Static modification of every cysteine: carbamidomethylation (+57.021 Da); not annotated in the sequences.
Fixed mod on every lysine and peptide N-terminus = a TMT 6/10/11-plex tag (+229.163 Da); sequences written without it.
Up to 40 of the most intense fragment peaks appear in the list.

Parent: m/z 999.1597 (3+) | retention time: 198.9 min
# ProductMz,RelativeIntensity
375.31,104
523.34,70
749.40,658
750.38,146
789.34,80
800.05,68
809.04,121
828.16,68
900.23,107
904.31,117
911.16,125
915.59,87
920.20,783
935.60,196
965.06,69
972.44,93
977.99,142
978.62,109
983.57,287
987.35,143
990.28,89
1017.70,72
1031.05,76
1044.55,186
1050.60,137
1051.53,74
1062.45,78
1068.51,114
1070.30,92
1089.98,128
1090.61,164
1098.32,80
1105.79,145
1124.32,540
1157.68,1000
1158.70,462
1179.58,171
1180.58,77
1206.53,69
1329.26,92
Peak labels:
523.34	y2 +M[+15.9949]K
749.40	y4 +PE
375.31	y4^2
935.60	y5 +W
1050.60	y6 +D
1179.58	y7 +E
828.16	y11^2
920.20	y13^2 +PS
1105.79	y16^2 +EEL
915.59	b7
1044.55	b8 +E
1157.68	b9 +L
809.04	b13^2
1031.05	b17^2
1124.32	b18^2 +W
911.16	y13-H2O^2
800.05	b13-H2O^2
900.23	b15-H2O^2
750.38	y4 isotope
1051.53	y6 isotope
1158.70	b9 isotope
1180.58	y7 isotope
Peptide matches:
- GLGLESEELPSQM[+15.9949]SIEDWPEM[+15.9949]K (probable, 90%)
Chemical formula: C124[13C]8H209N27[15N]2O45S2; Share of listed intensity explained: 73%; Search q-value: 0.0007; Observed mass: 2994.457 Da

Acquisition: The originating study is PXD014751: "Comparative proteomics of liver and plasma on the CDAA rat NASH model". Species of origin: Rattus norvegicus. Sample conditions: strain: Han Wistar (RjHan:WI); time: 12 weeks on diet; diet: CDAA and CSAA animals mixed in one TMT plex. Digestion enzyme: trypsin. MS2 spectra: CID, acquired on Orbitrap Fusion Lumos. Low-resolution MS/MS; allow 0.5 m/z on fragment masses.